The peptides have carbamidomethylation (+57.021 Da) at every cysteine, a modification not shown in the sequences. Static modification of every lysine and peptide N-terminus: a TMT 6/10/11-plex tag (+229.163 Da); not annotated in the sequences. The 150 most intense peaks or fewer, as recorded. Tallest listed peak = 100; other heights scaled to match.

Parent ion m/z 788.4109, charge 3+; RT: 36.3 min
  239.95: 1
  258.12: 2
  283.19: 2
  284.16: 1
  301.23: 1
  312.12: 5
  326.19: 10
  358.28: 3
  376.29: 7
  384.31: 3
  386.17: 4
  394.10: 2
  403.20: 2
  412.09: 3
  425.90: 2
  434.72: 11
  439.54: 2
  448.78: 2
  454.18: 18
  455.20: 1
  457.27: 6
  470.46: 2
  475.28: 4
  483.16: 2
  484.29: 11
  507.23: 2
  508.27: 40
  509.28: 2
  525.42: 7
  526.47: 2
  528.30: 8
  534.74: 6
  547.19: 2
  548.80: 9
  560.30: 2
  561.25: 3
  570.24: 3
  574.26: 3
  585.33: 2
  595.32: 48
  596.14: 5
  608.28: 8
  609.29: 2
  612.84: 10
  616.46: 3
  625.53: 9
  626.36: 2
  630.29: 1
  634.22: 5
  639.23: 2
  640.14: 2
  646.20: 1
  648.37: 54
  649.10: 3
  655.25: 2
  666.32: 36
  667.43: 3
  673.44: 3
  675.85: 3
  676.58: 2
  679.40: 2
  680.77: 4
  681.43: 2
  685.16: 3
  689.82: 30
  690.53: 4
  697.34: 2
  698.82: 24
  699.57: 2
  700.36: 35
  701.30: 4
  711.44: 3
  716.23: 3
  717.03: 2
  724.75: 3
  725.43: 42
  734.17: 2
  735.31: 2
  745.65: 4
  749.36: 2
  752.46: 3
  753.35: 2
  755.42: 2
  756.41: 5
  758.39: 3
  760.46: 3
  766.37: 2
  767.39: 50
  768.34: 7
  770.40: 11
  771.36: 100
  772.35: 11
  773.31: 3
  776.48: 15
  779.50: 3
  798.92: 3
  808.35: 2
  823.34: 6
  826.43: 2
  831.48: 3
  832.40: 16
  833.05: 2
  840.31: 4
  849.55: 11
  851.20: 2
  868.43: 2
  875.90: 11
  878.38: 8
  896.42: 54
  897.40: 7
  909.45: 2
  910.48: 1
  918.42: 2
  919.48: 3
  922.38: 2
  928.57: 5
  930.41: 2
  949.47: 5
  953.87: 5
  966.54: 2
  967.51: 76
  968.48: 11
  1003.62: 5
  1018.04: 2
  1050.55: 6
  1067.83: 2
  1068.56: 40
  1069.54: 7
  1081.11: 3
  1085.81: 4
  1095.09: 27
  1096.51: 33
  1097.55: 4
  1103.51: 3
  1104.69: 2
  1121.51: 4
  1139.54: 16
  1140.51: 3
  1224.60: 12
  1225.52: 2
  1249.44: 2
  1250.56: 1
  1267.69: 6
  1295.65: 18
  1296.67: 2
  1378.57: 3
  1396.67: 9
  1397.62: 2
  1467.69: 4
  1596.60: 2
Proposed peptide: QVAGDAPVEQATAETASPVHR
Match probability: 0.99
Other candidates: none
PTMs: only the fixed ones
Molecular formula: C97[13C]4H164N29[15N]O35
Matched intensity: 75%
Bond coverage: 17 of 20
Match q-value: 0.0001
Protein match: Ras-responsive element-binding protein 1 (RREB1, Q92766)
Location: 1304-1324
Stretches of unproven order: V8-E9, T12-A13, P18-V19
Peak assignments: y2 312.12; b1 358.28; b7++ 434.72; b2 457.27; y9++ or b8++ 484.29; y4 508.27; y4 isotope 509.28; b3 528.30; y10++ 534.74; b9++ 548.80; y11++ 570.24; b4 585.33; y5 595.32; y5 isotope 596.14; b10++ or y18+++ 612.84; y12-H2O++ 625.53; b11++ 648.37; y6 666.32; y6 isotope 667.43; b12-H2O++ or y13-H2O++ 689.82; y13++ or b12++ 698.82; b5 700.36; b5 isotope 701.30; b13-H2O++ 725.43; y7-H2O 749.36; y7 767.39; y7 isotope 768.34; b6 771.36; b6 isotope 772.35; b14++ 798.92; y16++ 832.40; b15++ 849.55; b7 868.43; b16-H2O++ 875.90; y8-H2O 878.38; y8 896.42; y8 isotope 897.40; b17++ 928.57; y9 or b8 967.51; y20++ 1003.62; y10 1068.56; y10 isotope 1069.54; b20++ 1095.09; b9 1096.51; b9 isotope 1097.55; y11 1139.54; y11 isotope 1140.51; b10 1224.60; b10 isotope 1225.52; y12 1267.69; b11 1295.65; b11 isotope 1296.67; y13 or b12 1396.67; b13 1467.69

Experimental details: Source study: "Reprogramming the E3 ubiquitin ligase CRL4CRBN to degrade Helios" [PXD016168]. In terms of species, the sample is from Homo sapiens. Sample details: run type: fraction series; strain: Jurkat; material: cells; health: T-cell acute lymphoblastic leukemia cell line; time: 4 hours; tmt channels: vehicle (DMSO) x3, ALV1 1 µM, ALV2 1 µM; fraction: 6. The digesting enzyme was trypsin. Peptides were fragmented with CID and the spectra were recorded on Orbitrap Fusion Lumos. The fragment scans are low resolution (about ±0.5 m/z).